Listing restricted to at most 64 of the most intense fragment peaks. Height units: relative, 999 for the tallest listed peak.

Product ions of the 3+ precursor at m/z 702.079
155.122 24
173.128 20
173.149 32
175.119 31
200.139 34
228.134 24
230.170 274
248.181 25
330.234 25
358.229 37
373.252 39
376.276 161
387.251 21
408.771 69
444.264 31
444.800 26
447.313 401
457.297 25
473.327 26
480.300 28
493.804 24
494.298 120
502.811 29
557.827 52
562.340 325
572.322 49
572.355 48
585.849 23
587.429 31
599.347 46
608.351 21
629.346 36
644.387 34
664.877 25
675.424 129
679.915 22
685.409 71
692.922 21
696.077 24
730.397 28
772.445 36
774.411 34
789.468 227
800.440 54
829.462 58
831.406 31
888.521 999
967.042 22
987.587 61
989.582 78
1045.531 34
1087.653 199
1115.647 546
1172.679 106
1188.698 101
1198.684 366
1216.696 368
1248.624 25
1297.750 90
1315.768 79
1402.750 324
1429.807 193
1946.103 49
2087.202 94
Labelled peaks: 376.276 is y1 +K(+229.16), 447.313 is y2 +A, 562.340 is y3 +D, 675.424 is y4 +I, 789.468 is y5 +N, 989.582 is y7 +TV, 587.429 is b1 +(+229.16)-K(+229.16), 387.251 is b3++ +GE, 888.521 is b4 +D, 987.587 is b5 +V, 494.298 is b5++, 1115.647 is b6 +Q, 1216.696 is b7 +T, 1315.768 is b8 +V, 1429.807 is b9 +N, 829.462 is b11++ +ID, 772.445 is y5-NH3, 1198.684 is b7-H2O, 1297.750 is b8-H2O, 1087.653 is a6, 1188.698 is a7, 696.077 is p-H2O+++, 200.139 is internal VQ-CO, 228.134 is internal VQ, 230.170 is cleaved tag
Leading candidate: (+229.16)-K(+229.16)GEDVQTVNIDAK(+229.16), 99%
Modifications: a TMT 6/10/11-plex tag on the N-terminus, a TMT 6/10/11-plex tag on K1 and a TMT 6/10/11-plex tag on K13 | Formula: C83[13C]12H161N20[15N]3O29 | Monoisotopic mass: 2103.2144 Da | Matched intensity: 74% | Backbone bonds with an ion: 11 of 12 | Source protein: KIAA1217 (KIAA1217, A0A8P0S9T5) | Residues: 1470-1482 | Species: Canis lupus | Precursor neutral mass: 2103.215 Da

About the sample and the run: Organism: Canis lupus familiaris. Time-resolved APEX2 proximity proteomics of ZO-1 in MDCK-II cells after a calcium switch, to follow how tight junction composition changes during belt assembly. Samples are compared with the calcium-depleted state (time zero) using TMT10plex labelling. Recorded for this sample: strain: MDCK-II. Cleavage enzyme: trypsin. Instrument = Orbitrap Fusion Lumos.